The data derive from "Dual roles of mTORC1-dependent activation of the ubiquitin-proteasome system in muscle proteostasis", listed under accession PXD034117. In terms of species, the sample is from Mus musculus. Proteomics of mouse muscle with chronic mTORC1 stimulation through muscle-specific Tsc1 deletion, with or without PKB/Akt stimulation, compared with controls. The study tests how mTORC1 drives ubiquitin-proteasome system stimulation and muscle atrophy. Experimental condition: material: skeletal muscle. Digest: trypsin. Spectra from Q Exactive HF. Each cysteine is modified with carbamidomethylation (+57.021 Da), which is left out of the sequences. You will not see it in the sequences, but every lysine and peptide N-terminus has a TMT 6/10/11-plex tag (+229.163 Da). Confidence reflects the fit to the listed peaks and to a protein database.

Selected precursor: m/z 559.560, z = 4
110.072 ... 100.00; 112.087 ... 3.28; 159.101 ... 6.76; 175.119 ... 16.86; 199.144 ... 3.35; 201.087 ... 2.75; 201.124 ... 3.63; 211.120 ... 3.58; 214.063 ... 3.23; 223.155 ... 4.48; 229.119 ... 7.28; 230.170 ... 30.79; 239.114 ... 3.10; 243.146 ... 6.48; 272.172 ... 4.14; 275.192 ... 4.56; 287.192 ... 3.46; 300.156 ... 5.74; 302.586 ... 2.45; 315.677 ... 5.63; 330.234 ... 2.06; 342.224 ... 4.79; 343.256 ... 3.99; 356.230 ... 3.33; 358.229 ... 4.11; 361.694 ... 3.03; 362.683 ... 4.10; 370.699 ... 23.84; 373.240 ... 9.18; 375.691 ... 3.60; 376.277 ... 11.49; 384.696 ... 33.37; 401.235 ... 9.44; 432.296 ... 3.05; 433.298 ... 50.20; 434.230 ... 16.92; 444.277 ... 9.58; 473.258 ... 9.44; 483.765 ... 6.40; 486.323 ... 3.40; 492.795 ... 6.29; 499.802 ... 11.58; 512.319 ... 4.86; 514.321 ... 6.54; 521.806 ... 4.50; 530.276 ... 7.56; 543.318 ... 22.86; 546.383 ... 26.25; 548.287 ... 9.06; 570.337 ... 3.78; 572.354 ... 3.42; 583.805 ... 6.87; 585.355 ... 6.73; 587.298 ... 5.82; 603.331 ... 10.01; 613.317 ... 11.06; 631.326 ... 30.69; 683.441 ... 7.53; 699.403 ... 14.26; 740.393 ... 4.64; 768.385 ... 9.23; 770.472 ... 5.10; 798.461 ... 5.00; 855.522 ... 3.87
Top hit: QDGTHVVEAVDATHIGK, 0.99
Molecular formula: C91[13C]8H161N25[15N]2O31; Explained intensity: 65%; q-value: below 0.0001; Source protein: Coagulation factor XIII A chain (F13a1, Q8BH61); Species: Mus musculus; Observed mass: 2234.211 Da; Residues the ladder does not order: V10-D11, A12-T13
Ion assignments:
110.072 ... 100.00 = imm H; 112.087 ... 3.28 = n/a; 159.101 ... 6.76 = n/a; 175.119 ... 16.86 = n/a; 199.144 ... 3.35 = int(VV); 201.087 ... 2.75 = int(EA); 201.124 ... 3.63 = int(VE-CO); 211.120 ... 3.58 = int(TH-CO); 214.063 ... 3.23 = n/a; 223.155 ... 4.48 = n/a; 229.119 ... 7.28 = int(VE); 230.170 ... 30.79 = tag ion; 239.114 ... 3.10 = int(TH); 243.146 ... 6.48 = n/a; 272.172 ... 4.14 = n/a; 275.192 ... 4.56 = n/a; 287.192 ... 3.46 = n/a; 300.156 ... 5.74 = int(VEA); 302.586 ... 2.45 = n/a; 315.677 ... 5.63 = n/a; 330.234 ... 2.06 = a1; 342.224 ... 4.79 = y4(2+); 343.256 ... 3.99 = n/a; 356.230 ... 3.33 = n/a; 358.229 ... 4.11 = b1; 361.694 ... 3.03 = n/a; 362.683 ... 4.10 = n/a; 370.699 ... 23.84 = n/a; 373.240 ... 9.18 = n/a; 375.691 ... 3.60 = b5-H2O(2+); 376.277 ... 11.49 = y1; 384.696 ... 33.37 = b5(2+); 401.235 ... 9.44 = n/a; 432.296 ... 3.05 = n/a; 433.298 ... 50.20 = y2; 434.230 ... 16.92 = b6(2+); 444.277 ... 9.58 = n/a; 473.258 ... 9.44 = b2; 483.765 ... 6.40 = b7(2+); 486.323 ... 3.40 = n/a; 492.795 ... 6.29 = n/a; 499.802 ... 11.58 = n/a; 512.319 ... 4.86 = n/a; 514.321 ... 6.54 = n/a; 521.806 ... 4.50 = n/a; 530.276 ... 7.56 = b3; 543.318 ... 22.86 = n/a; 546.383 ... 26.25 = y3; 548.287 ... 9.06 = b8(2+); 570.337 ... 3.78 = n/a; 572.354 ... 3.42 = n/a; 583.805 ... 6.87 = b9(2+); 585.355 ... 6.73 = n/a; 587.298 ... 5.82 = n/a; 603.331 ... 10.01 = a4; 613.317 ... 11.06 = b4-H2O; 631.326 ... 30.69 = b4; 683.441 ... 7.53 = y4; 699.403 ... 14.26 = n/a; 740.393 ... 4.64 = a5; 768.385 ... 9.23 = b5; 770.472 ... 5.10 = n/a; 798.461 ... 5.00 = n/a; 855.522 ... 3.87 = y6